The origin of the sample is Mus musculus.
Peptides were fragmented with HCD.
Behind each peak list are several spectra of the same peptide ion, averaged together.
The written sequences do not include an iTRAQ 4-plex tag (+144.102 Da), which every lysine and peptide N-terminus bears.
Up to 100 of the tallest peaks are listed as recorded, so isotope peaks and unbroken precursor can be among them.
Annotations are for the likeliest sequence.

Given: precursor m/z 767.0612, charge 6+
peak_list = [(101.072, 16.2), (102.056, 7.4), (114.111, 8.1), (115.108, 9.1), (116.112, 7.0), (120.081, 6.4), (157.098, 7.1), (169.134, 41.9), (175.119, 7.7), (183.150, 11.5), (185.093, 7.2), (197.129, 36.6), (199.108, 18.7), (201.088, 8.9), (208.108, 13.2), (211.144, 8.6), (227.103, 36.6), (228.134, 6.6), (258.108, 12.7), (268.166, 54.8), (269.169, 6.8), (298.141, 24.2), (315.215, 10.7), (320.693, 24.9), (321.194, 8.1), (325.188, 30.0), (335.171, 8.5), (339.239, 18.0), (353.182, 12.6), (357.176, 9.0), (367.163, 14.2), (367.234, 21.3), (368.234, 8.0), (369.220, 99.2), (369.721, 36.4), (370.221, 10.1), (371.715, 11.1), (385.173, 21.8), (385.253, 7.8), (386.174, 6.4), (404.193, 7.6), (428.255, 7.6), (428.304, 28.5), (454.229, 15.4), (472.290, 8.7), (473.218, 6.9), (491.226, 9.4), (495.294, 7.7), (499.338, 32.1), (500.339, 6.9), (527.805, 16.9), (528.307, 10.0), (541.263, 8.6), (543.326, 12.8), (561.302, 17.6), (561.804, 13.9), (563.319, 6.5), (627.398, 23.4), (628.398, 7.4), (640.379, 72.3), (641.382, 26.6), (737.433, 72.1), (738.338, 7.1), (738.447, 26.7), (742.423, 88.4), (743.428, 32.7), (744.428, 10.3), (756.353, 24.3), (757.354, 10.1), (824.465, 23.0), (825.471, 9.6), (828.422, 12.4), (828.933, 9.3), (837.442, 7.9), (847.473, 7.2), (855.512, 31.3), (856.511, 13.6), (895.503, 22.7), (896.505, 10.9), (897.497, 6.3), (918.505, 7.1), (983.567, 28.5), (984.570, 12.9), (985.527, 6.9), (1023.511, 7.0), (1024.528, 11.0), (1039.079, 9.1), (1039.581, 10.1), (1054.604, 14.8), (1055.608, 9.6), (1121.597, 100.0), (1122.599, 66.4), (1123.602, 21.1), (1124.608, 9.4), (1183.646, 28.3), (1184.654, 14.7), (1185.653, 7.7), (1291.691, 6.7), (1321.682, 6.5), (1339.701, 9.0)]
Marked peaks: 175.119: y1 +R, 385.253: y3 +PL, 472.290: y4 +S, 543.326: y5 +A, 640.379: y6 +P, 320.693: y6^2, 737.433: y7 +P, 369.220: y7^2, 824.465: y8 +S, 895.503: y9 +A, 1121.597: y11 +PE, 561.302: y11^2, 315.215: b2 +GL, 428.304: b3 +L, 499.338: b4 +A, 627.398: b5 +Q, 742.423: b6 +D, 855.512: b7 +L, 983.567: b8 +Q, 1054.604: b9 +A, 1183.646: b10 +E, 228.134: y4-NH3^2, 1339.701: b12-H3PO4, 157.098: internal-SP-CO, 169.134: internal-PV-CO, 183.150: internal-PL-CO, 185.093: internal-SP, 197.129: internal-PV, 199.108: internal-PE-CO, 201.088: internal-AE, 211.144: internal-PL, 227.103: internal-PE, 258.108: internal-QE, 268.166: internal-APV, 298.141: internal-PEA, 325.188: internal-PVQ, 353.182: internal-PPAS, 357.176: internal-QDL, 367.234: internal-PVAV, 385.173: internal-PEAS, 454.229: internal-PVQE, 495.294: internal-PLLNG, 541.263: internal-PVQES, 563.319: internal-PPASPL, 101.072: immonium Q, 102.056: immonium E, 114.111: tag reporter, 115.108: tag reporter, 116.112: tag reporter, 269.169: internal-APV M+1, 321.194: y6^2 M+1, 368.234: internal-PVAV M+1, 369.721: y7^2 M+1, 370.221: y7^2 M+2, 386.174: internal-PEAS M+1, 500.339: b4 M+1, 561.804: y11^2 M+1, 628.398: b5 M+1, 641.382: y6 M+1, 738.447: y7 M+1, 743.428: b6 M+1, 744.428: b6 M+2, 825.471: y8 M+1, 856.511: b7 M+1, 896.505: y9 M+1, 897.497: y9 M+2, 984.570: b8 M+1, 1055.608: b9 M+1, 1122.599: y11 M+1, 1123.602: y11 M+2, 1124.608: y11 M+3, 1184.654: b10 M+1, 1185.653: b10 M+2
Possible peptides:
- GLLAQDLQAESS[Phospho]PPASPLLNGAPVQESSQPVAVPEASPPASPLR (prob. 55%)
- GLLAQDLQAESSPPAS[Phospho]PLLNGAPVQESSQPVAVPEASPPASPLR (prob. 25%)
- GLLAQDLQAES[Phospho]SPPASPLLNGAPVQESSQPVAVPEASPPASPLR (prob. 15%)
Same sequence; the site is what is uncertain.
Protein's organism: Mus musculus